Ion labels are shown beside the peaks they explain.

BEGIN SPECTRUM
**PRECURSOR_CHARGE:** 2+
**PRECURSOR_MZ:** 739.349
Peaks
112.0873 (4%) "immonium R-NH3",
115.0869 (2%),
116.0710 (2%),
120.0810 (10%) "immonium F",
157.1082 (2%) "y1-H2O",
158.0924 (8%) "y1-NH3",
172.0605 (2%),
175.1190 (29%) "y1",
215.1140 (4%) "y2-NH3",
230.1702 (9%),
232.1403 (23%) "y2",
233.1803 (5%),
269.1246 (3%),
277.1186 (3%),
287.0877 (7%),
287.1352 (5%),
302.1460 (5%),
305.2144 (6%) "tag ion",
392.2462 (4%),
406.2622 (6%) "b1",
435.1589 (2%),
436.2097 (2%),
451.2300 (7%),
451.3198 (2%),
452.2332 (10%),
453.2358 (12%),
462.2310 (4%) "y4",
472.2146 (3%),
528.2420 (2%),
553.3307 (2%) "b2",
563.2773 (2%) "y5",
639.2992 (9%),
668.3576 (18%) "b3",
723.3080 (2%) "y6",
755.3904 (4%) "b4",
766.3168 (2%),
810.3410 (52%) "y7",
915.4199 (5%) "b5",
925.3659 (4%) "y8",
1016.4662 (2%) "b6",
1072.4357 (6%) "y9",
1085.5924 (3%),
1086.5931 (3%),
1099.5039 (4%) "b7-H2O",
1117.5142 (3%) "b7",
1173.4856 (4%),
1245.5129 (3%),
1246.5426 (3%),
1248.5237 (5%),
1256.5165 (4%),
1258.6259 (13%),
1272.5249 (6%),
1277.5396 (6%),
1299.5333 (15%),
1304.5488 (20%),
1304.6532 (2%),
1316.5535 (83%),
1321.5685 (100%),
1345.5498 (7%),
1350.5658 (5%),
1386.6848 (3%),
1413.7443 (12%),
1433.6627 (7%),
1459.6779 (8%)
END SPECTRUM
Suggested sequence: (tmtpro)-TFDSC(cam)TTEGR (99%)
Explained intensity: 33%; Bonds covered: 9 of 9; Protein match: 72 kDa type IV collagenase (MMP2, A0A9F2R595); Precursor neutral mass: 1476.683 Da; Stretches of unproven order: none

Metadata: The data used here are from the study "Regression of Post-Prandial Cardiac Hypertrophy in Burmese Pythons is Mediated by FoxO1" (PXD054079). This sample is of Python bivittatus origin. Digestion protease: trypsin. Instrument of acquisition: Q Exactive HF-X. Processing: isotope clusters collapsed and converted to charge 1; other peaks left as measured.